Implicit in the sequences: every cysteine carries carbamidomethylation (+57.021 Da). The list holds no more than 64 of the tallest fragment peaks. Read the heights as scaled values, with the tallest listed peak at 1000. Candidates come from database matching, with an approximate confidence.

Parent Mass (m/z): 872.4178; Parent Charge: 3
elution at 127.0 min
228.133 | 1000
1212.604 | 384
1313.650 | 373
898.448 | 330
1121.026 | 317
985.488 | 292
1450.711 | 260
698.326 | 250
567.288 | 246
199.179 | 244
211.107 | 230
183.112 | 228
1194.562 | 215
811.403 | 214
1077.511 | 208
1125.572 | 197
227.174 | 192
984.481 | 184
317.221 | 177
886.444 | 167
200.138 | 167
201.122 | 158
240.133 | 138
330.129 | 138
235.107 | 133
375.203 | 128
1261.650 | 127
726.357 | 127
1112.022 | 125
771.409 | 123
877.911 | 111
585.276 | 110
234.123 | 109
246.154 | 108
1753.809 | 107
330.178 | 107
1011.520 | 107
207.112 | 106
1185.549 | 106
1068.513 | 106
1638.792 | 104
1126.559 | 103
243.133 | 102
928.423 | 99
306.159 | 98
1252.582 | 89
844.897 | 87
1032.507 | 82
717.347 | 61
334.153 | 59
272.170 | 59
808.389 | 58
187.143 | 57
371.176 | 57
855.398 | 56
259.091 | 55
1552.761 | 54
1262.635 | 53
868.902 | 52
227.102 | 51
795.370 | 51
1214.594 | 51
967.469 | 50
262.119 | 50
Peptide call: LNFSGETLDSTHTSNLSLMSYAAR
P(correct): 0.99
Mods: none
Formula: C111H175N31O40S
Calculated monoisotopic mass: 2614.2333 Da
Intensity explained: 62%
Bonds covered: 15 of 23
Source protein: NLR family member X1 (Nlrx1, Q3TL44)
Location: 404-427
Residues the ladder does not order: L1-N2, G5-E6, T7-L8, S10-T11, S17-L18, S20-A22, A23-R24
Fragment matches: {"int LS-18": 183.112, "a2": 200.138, "int LS": 201.122, "int FS-28": 207.112, "b2-17": 211.107, "b2": 228.133, "int NF-28": 234.123, "int FS": 235.107, "y2": 246.154, "int NF": 262.119, "b3": 375.203, "y5": 567.288, "y6": 698.326, "y13-17^2+": 717.347, "y16-17^2+": 868.902, "y8": 898.448, "y18^2+": 984.481, "y9": 1011.520, "y20^2+": 1077.511, "y21-18^2+": 1112.022, "y21^2+": 1121.026, "y10": 1125.572, "b22^2+": 1185.549, "y22^2+": 1194.562, "y11": 1212.604, "y12": 1313.650, "y13": 1450.711, "y15": 1638.792, "y16": 1753.809}

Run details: organism=Mus musculus. Digested with trypsin. These are HCD spectra acquired on Q Exactive.